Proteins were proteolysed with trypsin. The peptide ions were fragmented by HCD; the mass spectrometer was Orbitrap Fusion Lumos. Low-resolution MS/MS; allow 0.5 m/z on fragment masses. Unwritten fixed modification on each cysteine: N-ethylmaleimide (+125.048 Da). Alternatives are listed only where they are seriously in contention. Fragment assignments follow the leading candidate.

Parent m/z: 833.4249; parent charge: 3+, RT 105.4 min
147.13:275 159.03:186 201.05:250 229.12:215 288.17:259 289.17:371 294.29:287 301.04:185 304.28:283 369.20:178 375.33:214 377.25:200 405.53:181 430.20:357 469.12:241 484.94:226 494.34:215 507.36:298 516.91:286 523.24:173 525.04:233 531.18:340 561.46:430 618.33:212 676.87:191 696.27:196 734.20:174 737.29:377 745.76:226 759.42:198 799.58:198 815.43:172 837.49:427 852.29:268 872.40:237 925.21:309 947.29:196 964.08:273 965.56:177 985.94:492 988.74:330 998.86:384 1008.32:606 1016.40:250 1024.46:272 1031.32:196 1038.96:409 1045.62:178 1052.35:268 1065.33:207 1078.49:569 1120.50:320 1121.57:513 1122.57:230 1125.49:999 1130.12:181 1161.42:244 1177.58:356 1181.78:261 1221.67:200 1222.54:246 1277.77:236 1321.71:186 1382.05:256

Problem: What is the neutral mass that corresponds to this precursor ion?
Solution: The calculation (m/z − 1.00728) × 3 returns 2497.253 Da.

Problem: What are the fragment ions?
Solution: y1 +K at 147.13; y3 +AA at 289.17; y10 at 1024.46; y11 +P at 1121.57; y11 2+ at 561.46; y12 +T at 1222.54; y13 +V at 1321.71; b7 at 737.29; b7 2+ at 369.20; b8 +C at 965.56; b9 +L at 1078.49; b10 +V at 1177.58; y16-H2O 2+ at 872.40; y5 or b5 at 523.24; b6-H2O or y6-H2O at 618.33; y18 2+ or b18 2+ at 988.74; y11 13C at 1122.57

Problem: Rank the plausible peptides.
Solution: GHQLSITCLVVTPDDSAIFSAAK
Assignment confidence: confident
Lower-ranked matches: none

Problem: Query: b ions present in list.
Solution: b7, b8, b9 and b10.

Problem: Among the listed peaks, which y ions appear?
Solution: y1, y3, y10, y11, y12 and y13.